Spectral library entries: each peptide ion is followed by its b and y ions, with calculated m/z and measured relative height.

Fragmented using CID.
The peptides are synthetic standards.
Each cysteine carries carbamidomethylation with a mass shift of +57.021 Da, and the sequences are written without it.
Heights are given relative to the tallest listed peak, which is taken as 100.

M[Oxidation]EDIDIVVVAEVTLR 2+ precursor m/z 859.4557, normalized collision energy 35
277.085	3.7 b2
288.203	7.4 y2
389.251	9.3 y3
392.112	9.3 b3
394.237	1.9 y7++
488.319	16.7 y4
505.196	9.3 b4
607.361	9.3 y11++
617.362	44.4 y5
620.223	18.5 b5
663.903	11.1 y12++
688.399	57.4 y6
721.417	7.4 y13++
733.307	29.6 b6
785.938	3.7 y14++
787.467	57.4 y7
832.376	100.0 b7
886.536	53.7 y8
931.444	27.8 b8
985.604	70.4 y9
1030.513	31.5 b9
1098.688	29.6 y10
1101.550	24.1 b10
1213.715	35.2 y11
1230.592	13.0 b11
1326.799	9.3 y12
1329.661	9.3 b12
1430.708	9.3 b13
1441.826	5.6 y13
1543.792	1.9 b14
1570.869	3.7 y14

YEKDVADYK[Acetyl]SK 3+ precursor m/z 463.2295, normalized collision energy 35
147.113	2.0 y1
234.145	14.0 y2
268.621	2.0 b4++
284.160	15.0 y4++
293.113	20.0 b2
318.155	5.0 b5++
341.674	28.0 y5++
353.674	39.0 b6++
377.193	15.0 y6++
404.250	44.0 y3
411.187	60.0 b7++
421.208	2.0 b3
426.727	2.0 y7++
492.719	7.0 b8++
536.235	6.0 b4
548.288	63.0 y9++
567.314	56.0 y4
577.772	12.0 b9++
612.809	25.0 y10++
621.288	3.0 b10++
635.304	22.0 b5
682.341	100.0 y5
706.341	21.0 b6
753.378	9.0 y6
821.368	10.0 b7
967.473	2.0 y8

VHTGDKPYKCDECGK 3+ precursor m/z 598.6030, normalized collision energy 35
237.135	28.9 b2
338.182	3.3 b3
364.165	2.2 y3
384.636	2.2 y6++
493.208	12.2 y4
510.231	6.7 b5
513.772	2.2 b9++
578.742	11.1 y9++
593.787	4.4 b10++
608.234	2.2 y5
642.789	45.6 y10++
651.301	4.4 b11++
700.303	2.2 y11++
715.822	2.2 b12++
728.813	20.0 y12++
768.265	7.8 y6
779.337	100.0 y13++
795.837	1.1 b13++
824.348	1.1 b14++
1156.476	3.3 y9

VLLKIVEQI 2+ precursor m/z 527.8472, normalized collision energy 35
213.160	27.0 b2
260.160	14.0 y2
284.215	8.0 b5++
326.244	22.0 b3
389.203	37.0 y3
398.271	7.0 b7++
421.771	2.0 y7++
454.339	29.0 b4
462.300	100.0 b8++
478.313	5.0 y8++
488.271	10.0 y4
567.423	9.0 b5
601.356	8.0 y5
666.491	74.0 b6
729.451	10.0 y6
795.534	44.0 b7
842.535	60.0 y7
923.592	62.0 b8
955.619	1.0 y8

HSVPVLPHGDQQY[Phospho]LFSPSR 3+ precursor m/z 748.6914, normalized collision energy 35
225.098	5.0 b2
324.167	6.0 b3
359.204	8.0 y3
434.245	2.0 b8++
446.236	9.0 y4
462.756	1.0 b9++
520.288	5.0 b5
584.299	3.0 b11++
593.304	6.0 y5
603.271	2.0 y9++
633.372	7.0 b6
648.328	3.0 b12++
660.785	3.0 y10++
689.295	3.0 y11++
706.388	5.0 y6
730.425	9.0 b7
757.825	4.0 y12++
769.843	2.0 b13++
806.351	38.0 y13++
826.385	5.0 b14++
862.893	14.0 y14++
867.484	2.0 b8
899.919	4.0 b15++
912.427	8.0 y15++
943.435	4.0 b16++
949.418	5.0 y7
960.954	100.0 y16++
991.962	2.0 b17++
1010.488	33.0 y17++
1035.478	2.0 b18++
1039.532	1.0 b10
1054.004	21.0 y18++
1077.476	2.0 y8
1167.591	1.0 b11
1205.535	2.0 y9
1320.562	2.0 y10
1377.583	8.0 y11
1611.695	2.0 y13

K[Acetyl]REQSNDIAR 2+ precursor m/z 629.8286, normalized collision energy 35
246.156	4.0 y2
327.214	5.0 b2
359.240	66.0 y3
450.712	6.0 b7++
456.257	9.0 b3
474.267	12.0 y4
507.254	2.0 b8++
542.773	2.0 b9++
544.776	3.0 y9++
584.315	4.0 b4
588.310	4.0 y5
671.347	3.0 b5
675.342	8.0 y6
785.390	8.0 b6
803.401	11.0 y7
900.417	100.0 b7
932.443	13.0 y8
1013.501	9.0 b8
1084.538	18.0 b9

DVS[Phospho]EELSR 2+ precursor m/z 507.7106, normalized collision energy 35
175.119	10.0 y1
215.103	35.0 b2
252.642	1.0 y4++
262.151	22.0 y2
317.164	2.0 y5++
375.235	21.0 y3
382.101	5.0 b3
400.663	12.0 y6++
450.197	40.0 y7++
633.320	12.0 y5
640.186	11.0 b5
753.270	5.0 b6
800.319	100.0 y6
840.302	6.0 b7

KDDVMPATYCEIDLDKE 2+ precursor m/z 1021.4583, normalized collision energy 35
359.156	2.0 b3
391.182	2.0 y3
458.225	3.0 b4
504.266	6.0 y4
511.237	2.0 b9++
589.265	16.0 b5
591.252	2.0 b10++
592.761	1.0 y9++
619.293	5.0 y5
643.284	3.0 y10++
655.773	3.0 b11++
678.803	6.0 y11++
686.318	4.0 b6
712.315	3.0 b12++
727.329	8.0 y12++
732.377	4.0 y6
757.355	9.0 b7
769.829	5.0 b13++
792.850	3.0 y13++
826.371	9.0 b14++
842.384	3.0 y14++
858.403	7.0 b8
861.420	5.0 y7
883.884	6.0 b15++
899.897	3.0 y15++
947.932	100.0 b16++
957.411	32.0 y16++
1181.497	3.0 b10
1184.514	7.0 y9
1285.562	7.0 y10
1310.539	4.0 b11
1356.599	5.0 y11
1423.623	9.0 b12
1453.651	47.0 y12
1538.650	11.0 b13
1584.692	10.0 y13
1651.734	6.0 b14
1683.760	4.0 y14
1766.761	11.0 b15
1798.787	3.0 y15
1913.814	2.0 y16

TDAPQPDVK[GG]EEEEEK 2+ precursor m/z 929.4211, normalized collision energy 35
405.198	2.0 y3
513.230	8.0 b5
534.241	3.0 y4
663.283	5.0 y5
673.310	12.0 y10++
725.310	2.0 b7
785.865	100.0 y12++
792.326	8.0 y6
821.384	80.0 y13++
824.378	6.0 b8
878.897	2.0 y14++
1034.464	11.0 y7
1066.516	3.0 b9
1133.532	9.0 y8
1195.559	2.0 b10
1248.559	3.0 y9
1324.602	3.0 b11
1345.612	78.0 y10
1453.644	2.0 b12
1473.670	2.0 y11
1570.723	3.0 y12
1582.687	2.0 b13
1711.729	1.0 b14